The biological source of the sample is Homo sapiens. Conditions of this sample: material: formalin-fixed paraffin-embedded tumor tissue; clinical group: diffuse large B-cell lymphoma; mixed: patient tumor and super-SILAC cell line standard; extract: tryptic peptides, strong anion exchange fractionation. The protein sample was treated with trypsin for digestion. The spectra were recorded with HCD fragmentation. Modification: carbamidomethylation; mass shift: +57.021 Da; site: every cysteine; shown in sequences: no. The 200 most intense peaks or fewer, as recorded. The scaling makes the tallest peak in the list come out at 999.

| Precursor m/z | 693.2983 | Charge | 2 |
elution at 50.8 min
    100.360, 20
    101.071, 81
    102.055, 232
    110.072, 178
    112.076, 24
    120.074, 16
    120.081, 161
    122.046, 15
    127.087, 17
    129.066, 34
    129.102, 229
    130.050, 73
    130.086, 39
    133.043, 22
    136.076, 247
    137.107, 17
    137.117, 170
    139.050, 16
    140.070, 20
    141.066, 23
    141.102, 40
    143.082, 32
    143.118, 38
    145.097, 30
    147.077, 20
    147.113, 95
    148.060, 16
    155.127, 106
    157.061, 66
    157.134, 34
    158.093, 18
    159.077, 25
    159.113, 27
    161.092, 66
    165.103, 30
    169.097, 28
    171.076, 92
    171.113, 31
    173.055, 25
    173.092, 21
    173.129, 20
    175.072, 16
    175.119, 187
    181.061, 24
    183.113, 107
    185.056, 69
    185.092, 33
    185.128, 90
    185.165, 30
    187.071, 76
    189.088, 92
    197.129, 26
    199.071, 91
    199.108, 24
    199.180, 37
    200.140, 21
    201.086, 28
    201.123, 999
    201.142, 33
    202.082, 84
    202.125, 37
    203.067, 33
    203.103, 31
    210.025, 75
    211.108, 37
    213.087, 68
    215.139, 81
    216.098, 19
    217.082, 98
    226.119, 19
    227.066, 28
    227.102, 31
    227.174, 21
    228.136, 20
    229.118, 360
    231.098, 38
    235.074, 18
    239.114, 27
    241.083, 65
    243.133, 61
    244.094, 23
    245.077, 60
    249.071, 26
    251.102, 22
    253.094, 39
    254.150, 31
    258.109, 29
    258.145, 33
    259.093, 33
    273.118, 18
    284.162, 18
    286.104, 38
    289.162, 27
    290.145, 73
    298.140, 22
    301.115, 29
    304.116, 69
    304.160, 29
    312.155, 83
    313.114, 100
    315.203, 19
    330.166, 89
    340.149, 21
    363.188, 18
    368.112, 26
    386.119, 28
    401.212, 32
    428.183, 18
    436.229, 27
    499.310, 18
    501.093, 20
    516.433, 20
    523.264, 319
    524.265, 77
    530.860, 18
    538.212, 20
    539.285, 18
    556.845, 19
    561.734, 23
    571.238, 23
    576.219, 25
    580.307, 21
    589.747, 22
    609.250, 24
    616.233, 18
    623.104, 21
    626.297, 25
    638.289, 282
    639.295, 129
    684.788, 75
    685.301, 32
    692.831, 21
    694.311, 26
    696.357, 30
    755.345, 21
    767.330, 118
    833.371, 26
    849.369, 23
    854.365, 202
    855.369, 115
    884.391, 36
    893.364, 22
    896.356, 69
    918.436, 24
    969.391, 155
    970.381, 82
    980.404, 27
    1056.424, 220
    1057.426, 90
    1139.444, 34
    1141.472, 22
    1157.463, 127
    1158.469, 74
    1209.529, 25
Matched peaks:
a2: 201.123
b2: 229.118
y4: 523.264
y5: 638.289
immonium E: 102.055
y9: 1056.424
y7: 854.365
y1: 175.119
immonium F: 120.081
y8: 969.391
y5 isotope: 639.295
y10: 1157.463
y6: 767.330
y7 isotope: 855.369
int. SE: 217.082
int. TS-H2O: 171.076
int. TS: 189.088
int. SE-H2O: 199.071
y9 isotope: 1057.426
b3: 330.166
int. SN: 202.082
b3-H2O: 312.155
int. IT: 215.139
y4 isotope: 524.265
p-NH3²⁺: 684.788
y10 isotope: 1158.469
int. SD-H2O: 185.056
int. TSD: 304.116
int. TS-CO: 161.092
int. EN(deam): 245.077
int. TSD-H2O: 286.104
b2-H2O: 211.108
a2 isotope: 202.125
int. SD: 203.067
int. EN(deam)-H2O: 227.066
y3: 436.229
int. IT-H2O: 197.129
y1-NH3: 158.093
int. SD-CO: 175.072
Putative peptide: DITSDSEN(deam)SNFR, 0.99
Mods: deamidation on N8 | Molecular formula: C55H84N16O26 | Error: +5.6 ppm | Bond coverage: 9 of 11 | Measured neutral mass: 1384.582 Da | Order taken from the database: D1-I2, N10-F11